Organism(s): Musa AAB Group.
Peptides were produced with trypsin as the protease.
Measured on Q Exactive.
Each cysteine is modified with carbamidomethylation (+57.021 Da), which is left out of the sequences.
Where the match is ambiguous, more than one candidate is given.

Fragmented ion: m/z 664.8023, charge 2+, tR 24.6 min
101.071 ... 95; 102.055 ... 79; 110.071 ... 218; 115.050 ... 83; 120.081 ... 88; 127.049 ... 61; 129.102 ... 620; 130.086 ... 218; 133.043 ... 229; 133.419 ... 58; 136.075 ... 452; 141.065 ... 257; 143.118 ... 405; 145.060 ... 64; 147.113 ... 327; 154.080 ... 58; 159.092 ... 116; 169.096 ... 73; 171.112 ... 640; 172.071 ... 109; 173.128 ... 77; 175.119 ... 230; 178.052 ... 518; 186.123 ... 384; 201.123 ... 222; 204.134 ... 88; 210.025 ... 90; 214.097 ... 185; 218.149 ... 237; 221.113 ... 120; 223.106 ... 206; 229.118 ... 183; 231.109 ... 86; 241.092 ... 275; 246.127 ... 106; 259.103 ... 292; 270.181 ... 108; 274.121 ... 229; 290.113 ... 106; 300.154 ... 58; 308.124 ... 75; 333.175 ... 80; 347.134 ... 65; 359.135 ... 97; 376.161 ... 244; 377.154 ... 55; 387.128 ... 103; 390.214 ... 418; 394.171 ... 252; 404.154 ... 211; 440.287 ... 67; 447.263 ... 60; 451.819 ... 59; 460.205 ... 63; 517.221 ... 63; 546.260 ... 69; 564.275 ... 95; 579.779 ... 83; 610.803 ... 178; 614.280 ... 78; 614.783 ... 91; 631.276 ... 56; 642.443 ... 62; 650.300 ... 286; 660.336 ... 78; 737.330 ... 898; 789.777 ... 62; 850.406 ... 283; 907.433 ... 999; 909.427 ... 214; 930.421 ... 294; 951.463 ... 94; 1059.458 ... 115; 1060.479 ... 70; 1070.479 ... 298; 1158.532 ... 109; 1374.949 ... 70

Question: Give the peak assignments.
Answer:
y1+: 147.113
y2+: 218.149
y3+: 333.175
y6+: 650.300
y7+: 737.330
y8+: 850.406
y9+: 907.433
b2+: 115.050
b3+: 172.071
b4+: 259.103
y1-H2O+: 129.102
y1-NH3+: 130.086
y2-NH3+: 201.123
b4-H2O+: 241.092
b5-H2O+: 404.154
a4+: 231.109
int(GSY-H2O): 290.113
int(GSY): 308.124
Imm-E: 102.055
Imm-Y: 136.075

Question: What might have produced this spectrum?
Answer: GGGSYGLSSTEDAK
How sure: 99%

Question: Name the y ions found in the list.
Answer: y1, y2, y3, y6, y7, y8 and y9.